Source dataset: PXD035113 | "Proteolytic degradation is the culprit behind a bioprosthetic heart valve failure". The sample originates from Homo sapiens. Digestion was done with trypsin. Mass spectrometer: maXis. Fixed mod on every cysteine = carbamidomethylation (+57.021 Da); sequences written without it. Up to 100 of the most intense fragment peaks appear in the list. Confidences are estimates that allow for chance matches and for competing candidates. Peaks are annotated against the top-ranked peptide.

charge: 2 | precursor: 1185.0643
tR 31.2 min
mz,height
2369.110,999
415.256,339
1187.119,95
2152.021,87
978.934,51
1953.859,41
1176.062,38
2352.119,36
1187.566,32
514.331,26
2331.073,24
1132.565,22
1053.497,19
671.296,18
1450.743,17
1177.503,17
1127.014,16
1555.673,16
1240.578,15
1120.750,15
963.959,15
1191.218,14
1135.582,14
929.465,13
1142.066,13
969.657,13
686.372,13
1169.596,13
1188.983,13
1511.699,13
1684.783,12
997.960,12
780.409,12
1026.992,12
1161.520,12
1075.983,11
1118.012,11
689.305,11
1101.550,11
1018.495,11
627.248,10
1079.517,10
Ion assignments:
  415.256 y4
  514.331 y5
  671.296 b6-H2O
  686.372 y7
  689.305 b6
  1075.983 b20^2
  1118.012 b21-NH3^2
  1161.520 b10
  1176.062 precursor-H2O^2
  1450.743 y14
  1555.673 b14
  2369.110 precursor
Best candidate: LESEETMVLEAHDAQGDVPVTV [probable]
Elemental formula: C100H161N25O39S; Mass error: +1.5 ppm; Share of listed intensity explained: 69%; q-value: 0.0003; Source protein: Complement C3 (C3, P01024); Taxon: Homo sapiens; Observed mass: 2368.114 Da; Cleavage: one end was not made by the enzyme; Order not shown by the fragments: L1-T6, M7-V8, L9-E10, A11-A14, G16-D17, P19-V20, T21-V22